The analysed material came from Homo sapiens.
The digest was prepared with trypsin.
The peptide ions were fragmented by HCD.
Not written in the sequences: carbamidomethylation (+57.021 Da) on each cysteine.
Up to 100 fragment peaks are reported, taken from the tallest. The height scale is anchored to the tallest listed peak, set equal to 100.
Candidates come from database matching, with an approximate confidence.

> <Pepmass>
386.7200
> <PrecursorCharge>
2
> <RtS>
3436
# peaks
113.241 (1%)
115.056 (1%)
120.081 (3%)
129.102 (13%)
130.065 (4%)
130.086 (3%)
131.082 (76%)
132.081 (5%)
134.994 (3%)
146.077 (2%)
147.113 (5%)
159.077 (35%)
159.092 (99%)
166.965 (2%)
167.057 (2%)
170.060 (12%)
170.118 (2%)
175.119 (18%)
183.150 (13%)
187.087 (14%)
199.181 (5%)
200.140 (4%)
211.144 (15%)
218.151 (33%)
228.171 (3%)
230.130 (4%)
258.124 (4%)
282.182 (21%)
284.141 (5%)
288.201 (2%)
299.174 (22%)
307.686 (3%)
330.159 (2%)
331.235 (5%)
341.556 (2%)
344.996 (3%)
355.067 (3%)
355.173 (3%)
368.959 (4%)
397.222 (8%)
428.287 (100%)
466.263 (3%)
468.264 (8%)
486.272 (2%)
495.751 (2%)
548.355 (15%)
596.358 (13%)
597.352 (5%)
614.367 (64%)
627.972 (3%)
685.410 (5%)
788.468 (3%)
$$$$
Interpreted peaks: y1 147.113; y2 218.151; y3 331.235; y4 428.287; y5 614.367; y5^2+ 307.686; y6 685.410; b2 159.077; y1-18 129.102; y1-17 130.086; y2-18 200.140; y5-17^2+ 299.174; a2 131.082; int(PL-28) 183.150; int(PL) 211.144; int(AW-28) 230.130; int(AW) 258.124; int(PLA) 282.182; int(WP) 284.141; int(WPL) 397.222; int(AWPL) 468.264; imm W 159.092
Assignment: SAWPLAK
Est. probability: 90%
Elemental formula: C37H57N9O9; Error: -3.2 ppm; Backbone bonds with an ion: 6 of 6; From protein: Cyclic nucleotide-gated channel alpha-3 (CNGA3, Q16281); Residues: 132-138; Organism: Homo sapiens